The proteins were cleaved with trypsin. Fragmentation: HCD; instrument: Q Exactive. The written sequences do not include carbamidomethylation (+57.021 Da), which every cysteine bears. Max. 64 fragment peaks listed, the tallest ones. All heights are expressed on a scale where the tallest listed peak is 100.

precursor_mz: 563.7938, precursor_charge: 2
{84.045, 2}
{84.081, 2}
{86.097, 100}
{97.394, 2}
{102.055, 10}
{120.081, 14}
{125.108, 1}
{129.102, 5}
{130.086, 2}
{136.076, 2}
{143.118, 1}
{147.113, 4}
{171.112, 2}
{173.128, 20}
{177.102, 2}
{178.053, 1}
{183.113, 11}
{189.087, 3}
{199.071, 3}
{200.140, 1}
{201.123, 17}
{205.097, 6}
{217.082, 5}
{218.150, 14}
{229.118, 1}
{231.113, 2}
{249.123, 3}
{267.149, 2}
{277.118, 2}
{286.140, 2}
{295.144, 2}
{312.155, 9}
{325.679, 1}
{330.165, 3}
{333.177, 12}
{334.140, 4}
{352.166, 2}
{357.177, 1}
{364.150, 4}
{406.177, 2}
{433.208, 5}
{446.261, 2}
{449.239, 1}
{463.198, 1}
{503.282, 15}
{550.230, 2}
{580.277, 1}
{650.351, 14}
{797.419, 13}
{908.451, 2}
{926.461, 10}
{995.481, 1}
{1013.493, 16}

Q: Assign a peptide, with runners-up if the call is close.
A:
1) ISEFFGIDAK [0.99]

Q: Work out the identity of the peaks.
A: 86.097 [immonium L/I]; 173.128 [a2]; 201.123 [b2]; 1013.493 [y9]; 503.282 [y5]; 650.351 [y6]; 218.150 [y2]; 120.081 [immonium F]; 797.419 [y7]; 333.177 [y3]; 183.113 [b2-18]; 926.461 [y8]; 102.055 [immonium E]; 312.155 [b3-18]; 205.097 [internal FG]; 217.082 [internal SE]; 129.102 [y1-18]; 433.208 [internal FGID]; 364.150 [internal SEF]; 147.113 [y1]; 189.087 [internal SE-28]; 199.071 [internal SE-18]; 249.123 [internal EF-28]; 330.165 [b3]; 908.451 [y8-18]; 295.144 [internal FF]; 446.261 [y4]; 267.149 [internal FF-28]; 177.102 [internal FG-28]; 286.140 [internal GID]; 84.081 [immonium K-17]; 277.118 [internal EF]; 84.045 [immonium E-18]; 352.166 [internal FFG]; 130.086 [y1-17]; 171.112 [internal GI]; 200.140 [y2-18]; 325.679 [y6(2+)]; 995.481 [y9-18]; 357.177 [internal GIDA]; 229.118 [internal ID]; 143.118 [internal GI-28]

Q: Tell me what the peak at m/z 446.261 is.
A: m/z 446.261 is identified as y4, representing the last 4 residues (IDAK), charge 1+.

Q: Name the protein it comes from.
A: Protein disulfide-isomerase (PLOB_00012322, A0ABN8QYD3), residues 302 to 311.

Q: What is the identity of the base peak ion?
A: m/z 86.097 is immonium L/I: the immonium ion of leucine or isoleucine.